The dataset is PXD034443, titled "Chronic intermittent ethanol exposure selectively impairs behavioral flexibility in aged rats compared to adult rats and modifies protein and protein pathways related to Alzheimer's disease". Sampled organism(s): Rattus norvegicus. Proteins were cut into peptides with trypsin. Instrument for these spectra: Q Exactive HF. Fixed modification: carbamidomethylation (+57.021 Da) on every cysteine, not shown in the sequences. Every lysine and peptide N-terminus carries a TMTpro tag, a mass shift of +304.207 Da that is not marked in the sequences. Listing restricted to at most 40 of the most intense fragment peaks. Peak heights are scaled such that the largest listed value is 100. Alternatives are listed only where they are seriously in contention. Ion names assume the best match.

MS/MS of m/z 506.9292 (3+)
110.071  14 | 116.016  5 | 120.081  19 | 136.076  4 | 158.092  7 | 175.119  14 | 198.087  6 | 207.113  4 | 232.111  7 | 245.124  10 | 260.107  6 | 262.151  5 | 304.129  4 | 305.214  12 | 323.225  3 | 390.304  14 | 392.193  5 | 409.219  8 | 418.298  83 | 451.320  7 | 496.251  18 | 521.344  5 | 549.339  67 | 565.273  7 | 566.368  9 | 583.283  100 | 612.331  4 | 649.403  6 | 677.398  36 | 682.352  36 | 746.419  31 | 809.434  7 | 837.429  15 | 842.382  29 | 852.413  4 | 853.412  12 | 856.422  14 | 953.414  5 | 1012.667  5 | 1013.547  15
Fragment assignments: 175.119 y1; 262.151 y2; 409.219 y3; 496.251 y4; 583.283 y5; 682.352 y6; 842.382 y7; 418.298 b1; 549.339 b2; 677.398 b3; 837.429 b4; 158.092 y1-NH3; 245.124 y2-NH3; 392.193 y3-NH3; 565.273 y5-H2O; 953.414 y8-NH3; 390.304 a1; 521.344 a2; 649.403 a3; 809.434 a4; 232.111 internal MQ-CO; 260.107 internal MQ; 120.081 immonium F; 305.214 whole tag
Possible peptides:
1. LMQCVSSFSR, probability 99%
From protein: Exocyst complex component 2 (Exoc2, O54921)
Residues: 839-848